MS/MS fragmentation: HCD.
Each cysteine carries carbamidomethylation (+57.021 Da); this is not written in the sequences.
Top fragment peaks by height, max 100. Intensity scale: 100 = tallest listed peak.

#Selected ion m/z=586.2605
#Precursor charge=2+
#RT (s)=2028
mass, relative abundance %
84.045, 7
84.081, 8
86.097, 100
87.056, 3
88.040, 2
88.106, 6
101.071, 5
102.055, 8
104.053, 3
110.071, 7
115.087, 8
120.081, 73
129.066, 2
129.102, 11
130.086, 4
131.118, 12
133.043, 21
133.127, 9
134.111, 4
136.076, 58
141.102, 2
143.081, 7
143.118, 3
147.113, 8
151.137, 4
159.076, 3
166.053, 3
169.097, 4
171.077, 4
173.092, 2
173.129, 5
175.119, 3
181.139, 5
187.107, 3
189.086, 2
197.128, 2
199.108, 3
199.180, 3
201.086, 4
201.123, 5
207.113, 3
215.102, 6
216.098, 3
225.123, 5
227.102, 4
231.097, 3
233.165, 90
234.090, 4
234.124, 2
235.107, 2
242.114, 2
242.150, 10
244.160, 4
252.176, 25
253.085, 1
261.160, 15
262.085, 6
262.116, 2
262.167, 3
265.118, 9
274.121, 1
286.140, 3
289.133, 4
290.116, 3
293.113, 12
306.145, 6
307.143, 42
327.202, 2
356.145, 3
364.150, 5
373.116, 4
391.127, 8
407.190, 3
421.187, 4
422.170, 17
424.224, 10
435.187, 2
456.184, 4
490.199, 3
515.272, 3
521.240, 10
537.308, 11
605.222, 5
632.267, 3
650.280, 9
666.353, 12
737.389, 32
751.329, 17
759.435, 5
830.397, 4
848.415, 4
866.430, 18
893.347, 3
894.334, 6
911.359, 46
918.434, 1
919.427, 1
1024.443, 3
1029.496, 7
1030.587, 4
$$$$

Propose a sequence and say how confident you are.
1. FICTEVDCK, probability 99%

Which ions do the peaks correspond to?
* 84.045 = imm E-H2O
* 84.081 = imm K-NH3
* 86.097 = imm L/I
* 88.040 = imm D
* 102.055 = imm E
* 120.081 = imm F
* 129.102 = y1-H2O+
* 130.086 = y1-NH3+
* 133.043 = imm C(cam)
* 147.113 = y1+
* 187.107 = internal-VD-CO
* 215.102 = internal-VD
* 231.097 = internal-TE
* 233.165 = a2+
* 234.090 = internal-CT-CO
* 261.160 = b2+
* 262.085 = internal-CT
* 274.121 = internal-IC
* 289.133 = y2-H2O+
* 290.116 = y2-NH3+
* 307.143 = y2+
* 373.116 = internal-CTE-H2O
* 391.127 = internal-CTE
* 421.187 = b3+
* 422.170 = y3+
* 456.184 = y7++
* 490.199 = internal-CTEV
* 521.240 = y4+
* 632.267 = y5-H2O+
* 650.280 = y5+
* 751.329 = y6+
* 893.347 = y7-H2O+
* 894.334 = y7-NH3+
* 911.359 = y7+
* 1024.443 = y8+

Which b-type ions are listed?
b2 and b3.